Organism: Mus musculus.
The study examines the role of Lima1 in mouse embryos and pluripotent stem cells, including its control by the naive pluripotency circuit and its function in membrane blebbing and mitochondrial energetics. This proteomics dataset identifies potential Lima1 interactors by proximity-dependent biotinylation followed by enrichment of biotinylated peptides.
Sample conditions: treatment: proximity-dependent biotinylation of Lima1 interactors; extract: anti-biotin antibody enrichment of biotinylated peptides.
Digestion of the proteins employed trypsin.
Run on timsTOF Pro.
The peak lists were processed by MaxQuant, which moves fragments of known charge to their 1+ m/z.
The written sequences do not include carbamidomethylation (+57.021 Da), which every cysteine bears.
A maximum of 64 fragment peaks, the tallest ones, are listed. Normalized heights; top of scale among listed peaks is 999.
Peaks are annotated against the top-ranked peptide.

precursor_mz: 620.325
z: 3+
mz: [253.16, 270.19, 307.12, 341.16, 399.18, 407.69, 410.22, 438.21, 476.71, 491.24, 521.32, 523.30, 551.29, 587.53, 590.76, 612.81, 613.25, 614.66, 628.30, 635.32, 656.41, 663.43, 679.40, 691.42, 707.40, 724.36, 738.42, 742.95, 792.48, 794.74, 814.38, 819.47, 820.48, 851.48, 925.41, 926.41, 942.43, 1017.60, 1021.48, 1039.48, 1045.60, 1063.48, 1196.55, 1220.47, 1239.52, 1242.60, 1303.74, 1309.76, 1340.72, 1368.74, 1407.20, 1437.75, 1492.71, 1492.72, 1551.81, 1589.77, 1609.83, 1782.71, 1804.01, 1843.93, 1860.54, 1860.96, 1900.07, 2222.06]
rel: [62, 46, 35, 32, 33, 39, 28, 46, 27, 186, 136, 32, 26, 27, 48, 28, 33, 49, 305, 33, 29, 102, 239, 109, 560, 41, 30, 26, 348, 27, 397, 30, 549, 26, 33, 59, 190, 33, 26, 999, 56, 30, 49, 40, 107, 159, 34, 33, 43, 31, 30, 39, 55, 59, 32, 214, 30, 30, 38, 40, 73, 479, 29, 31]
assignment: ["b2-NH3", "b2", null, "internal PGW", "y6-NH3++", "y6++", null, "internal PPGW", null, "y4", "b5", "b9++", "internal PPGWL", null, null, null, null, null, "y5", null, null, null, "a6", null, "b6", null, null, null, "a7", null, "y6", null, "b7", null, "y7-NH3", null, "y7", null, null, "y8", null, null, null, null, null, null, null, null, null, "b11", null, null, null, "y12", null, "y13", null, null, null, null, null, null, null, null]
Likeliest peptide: LRPPGWLPQWHCGVR
Reliability: 0.99
Cleavages seen: 9 of 14
Source protein: Glycylpeptide N-tetradecanoyltransferase 1 (Nmt1, O70310)
Residues: 201-215
Observed mass: 1857.953 Da